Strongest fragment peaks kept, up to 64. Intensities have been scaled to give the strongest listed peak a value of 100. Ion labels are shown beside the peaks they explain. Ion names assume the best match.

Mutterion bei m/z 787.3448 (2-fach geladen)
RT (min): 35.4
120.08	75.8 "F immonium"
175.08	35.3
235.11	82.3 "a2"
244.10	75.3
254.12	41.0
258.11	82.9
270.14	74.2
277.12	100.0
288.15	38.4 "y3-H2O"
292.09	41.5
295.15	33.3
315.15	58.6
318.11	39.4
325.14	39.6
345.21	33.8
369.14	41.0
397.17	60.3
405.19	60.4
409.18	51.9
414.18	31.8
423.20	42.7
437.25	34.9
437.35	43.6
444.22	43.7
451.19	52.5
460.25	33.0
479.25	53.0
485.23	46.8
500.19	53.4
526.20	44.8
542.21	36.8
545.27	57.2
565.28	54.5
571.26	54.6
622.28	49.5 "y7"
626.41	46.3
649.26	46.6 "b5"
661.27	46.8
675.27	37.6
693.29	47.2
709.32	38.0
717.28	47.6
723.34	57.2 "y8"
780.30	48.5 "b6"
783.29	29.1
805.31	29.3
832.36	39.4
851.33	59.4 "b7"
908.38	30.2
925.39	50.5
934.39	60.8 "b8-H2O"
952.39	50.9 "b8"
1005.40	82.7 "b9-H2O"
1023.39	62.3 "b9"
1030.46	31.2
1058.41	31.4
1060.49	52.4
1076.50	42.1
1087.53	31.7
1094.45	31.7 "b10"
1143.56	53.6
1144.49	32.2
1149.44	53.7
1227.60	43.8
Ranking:
1. DFEQEMATAASSSSL (prob. 90%)
Molecular formula: C64H100N16O28S; Calculated monoisotopic mass: 1572.6614 Da; Precursor error: +8.7 ppm; Explained intensity: 24%; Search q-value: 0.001; Neutral mass: 1572.675 Da; Stretches of unproven order: D1-E5, S11-L15

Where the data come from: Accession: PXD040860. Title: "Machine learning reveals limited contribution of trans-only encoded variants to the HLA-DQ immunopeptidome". The sample originates from Homo sapiens. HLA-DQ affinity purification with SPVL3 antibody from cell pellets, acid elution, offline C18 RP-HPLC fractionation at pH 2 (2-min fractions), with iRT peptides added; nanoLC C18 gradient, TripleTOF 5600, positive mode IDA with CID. Sample conditions: run type: fraction series; strain: IHW09075; material: HLA-homozygous B lymphoblastoid cells; medium: RPMI with 15% fetal bovine serum and sodium pyruvate; extract: HLA-DQ-bound peptides (SPVL3 antibody affinity eluate); fraction: RP-HPLC fraction 23. Take into account that no protease digestion was applied to these peptides. Instrument: TripleTOF 5600.